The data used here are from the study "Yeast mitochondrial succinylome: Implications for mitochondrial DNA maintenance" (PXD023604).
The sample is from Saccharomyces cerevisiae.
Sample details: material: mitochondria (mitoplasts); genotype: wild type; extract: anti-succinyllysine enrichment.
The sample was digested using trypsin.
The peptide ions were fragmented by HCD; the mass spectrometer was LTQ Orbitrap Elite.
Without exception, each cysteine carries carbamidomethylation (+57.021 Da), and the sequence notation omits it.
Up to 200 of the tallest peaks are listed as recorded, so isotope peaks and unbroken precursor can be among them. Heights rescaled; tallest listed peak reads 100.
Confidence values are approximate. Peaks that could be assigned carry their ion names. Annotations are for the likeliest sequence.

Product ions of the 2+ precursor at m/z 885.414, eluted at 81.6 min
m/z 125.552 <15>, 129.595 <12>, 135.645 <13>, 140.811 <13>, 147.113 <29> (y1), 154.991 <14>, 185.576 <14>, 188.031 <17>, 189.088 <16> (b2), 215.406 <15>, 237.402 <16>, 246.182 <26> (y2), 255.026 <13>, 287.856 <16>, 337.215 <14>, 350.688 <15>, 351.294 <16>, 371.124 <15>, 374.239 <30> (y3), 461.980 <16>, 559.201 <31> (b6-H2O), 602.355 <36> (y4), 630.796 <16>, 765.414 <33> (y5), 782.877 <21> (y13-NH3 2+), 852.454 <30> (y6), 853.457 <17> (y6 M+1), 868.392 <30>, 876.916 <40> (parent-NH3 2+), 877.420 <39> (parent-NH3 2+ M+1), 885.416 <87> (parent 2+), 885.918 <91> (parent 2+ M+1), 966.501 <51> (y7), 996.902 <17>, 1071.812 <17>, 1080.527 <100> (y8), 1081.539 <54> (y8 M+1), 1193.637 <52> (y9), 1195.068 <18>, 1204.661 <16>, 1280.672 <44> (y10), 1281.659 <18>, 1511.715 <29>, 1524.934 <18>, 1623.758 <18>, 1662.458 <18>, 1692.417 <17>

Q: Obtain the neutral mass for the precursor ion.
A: 1768.813 Da; that is (m/z − 1.00728) times 2.

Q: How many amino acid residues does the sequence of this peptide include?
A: It contains 15 residues.

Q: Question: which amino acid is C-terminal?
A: Lysine, i.e. K.

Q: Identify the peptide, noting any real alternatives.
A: STADDSLNNSYK[+100.0160]QVK
Certainty: 99%

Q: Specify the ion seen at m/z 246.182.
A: The annotation at m/z 246.182 is y2, which stands for the last 2 residues (VK), charge 1+.